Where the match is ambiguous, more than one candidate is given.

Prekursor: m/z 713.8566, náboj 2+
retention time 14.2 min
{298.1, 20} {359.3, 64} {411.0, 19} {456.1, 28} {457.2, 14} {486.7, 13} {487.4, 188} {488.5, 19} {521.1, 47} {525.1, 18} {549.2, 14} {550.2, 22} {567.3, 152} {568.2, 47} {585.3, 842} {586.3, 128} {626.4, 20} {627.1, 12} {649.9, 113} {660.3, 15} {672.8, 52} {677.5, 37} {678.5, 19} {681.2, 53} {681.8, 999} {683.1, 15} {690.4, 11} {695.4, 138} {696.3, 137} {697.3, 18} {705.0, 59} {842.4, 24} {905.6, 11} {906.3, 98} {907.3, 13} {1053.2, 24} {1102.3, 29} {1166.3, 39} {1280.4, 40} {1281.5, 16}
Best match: SRLVSM[+15.9949]TDM[+15.9949]LNK (0.90)
Formula: C57H103N17O21S2 | Cleavages seen: 3 of 11 | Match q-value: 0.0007 | Precursor neutral mass: 1425.699 Da
Identified fragments:
521.1	y4
456.1	b4
906.3	b8
1280.4	b11
525.1	b5-H2O
907.3	b8 iso1
1281.5	b11 iso1

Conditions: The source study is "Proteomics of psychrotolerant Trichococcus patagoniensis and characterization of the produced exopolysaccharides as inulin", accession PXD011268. Source species: Trichococcus patagoniensis. Experimental condition: strain: DSM 18806T; material: cells; treatment: growth at 0 °C; extract: French press lysate, in-gel tryptic digest; fraction: gel slice d. The proteins were cleaved with trypsin. The fragmentation method was CID, and the measurements were made on LTQ Orbitrap. Expect fragment mass errors of up to 0.5 m/z.